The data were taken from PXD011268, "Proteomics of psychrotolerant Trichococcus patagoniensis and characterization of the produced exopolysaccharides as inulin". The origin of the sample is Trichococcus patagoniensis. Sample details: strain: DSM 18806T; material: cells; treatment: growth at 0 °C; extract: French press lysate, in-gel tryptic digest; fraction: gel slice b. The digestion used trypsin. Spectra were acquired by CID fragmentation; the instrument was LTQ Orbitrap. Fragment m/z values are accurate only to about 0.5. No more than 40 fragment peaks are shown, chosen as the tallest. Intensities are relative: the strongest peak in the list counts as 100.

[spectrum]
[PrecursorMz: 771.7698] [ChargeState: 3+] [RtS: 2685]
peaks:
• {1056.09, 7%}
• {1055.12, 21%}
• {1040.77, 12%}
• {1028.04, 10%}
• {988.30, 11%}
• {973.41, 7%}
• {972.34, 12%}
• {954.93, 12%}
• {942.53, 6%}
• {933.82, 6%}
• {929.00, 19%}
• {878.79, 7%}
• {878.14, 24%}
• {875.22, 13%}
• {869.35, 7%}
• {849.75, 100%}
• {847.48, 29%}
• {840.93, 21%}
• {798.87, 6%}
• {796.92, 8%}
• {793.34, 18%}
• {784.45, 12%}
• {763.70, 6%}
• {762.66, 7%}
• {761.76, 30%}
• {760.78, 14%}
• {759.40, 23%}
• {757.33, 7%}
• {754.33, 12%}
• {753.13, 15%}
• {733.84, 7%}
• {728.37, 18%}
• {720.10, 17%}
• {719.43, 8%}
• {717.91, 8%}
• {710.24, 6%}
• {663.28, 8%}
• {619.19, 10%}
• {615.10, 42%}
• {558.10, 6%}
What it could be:
1. AGLQSPNRPIGSFLFLGPTGVGK (high)
Modifications: none
Monoisotopic mass: 2312.2641 Da
Error: +10.1 ppm
Matched intensity: 55%
Cleavages seen: 7 of 22
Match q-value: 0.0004
Protein match: Chaperone protein ClpB (clpB, A0A2T5IAE4)
Location: 595-617
Protein's organism: Trichococcus patagoniensis
Observed mass: 2312.288 Da
Order not shown by the fragments: A1-Q4, P6-F13, P18-K23
Fragment annotation:
* 558.10 = y6+
* 615.10 = y7+
* 663.28 = b13++
* 710.24 = y8-H2O+
* 720.10 = b14++
* 728.37 = y8+
* 784.45 = b15-H2O++
* 793.34 = b15++
* 840.93 = b16-H2O++
* 849.75 = b16++
* 869.35 = b17-H2O++
* 875.22 = y9+
* 878.14 = b17++
* 929.00 = y18++
* 972.34 = y19++
* 988.30 = y10+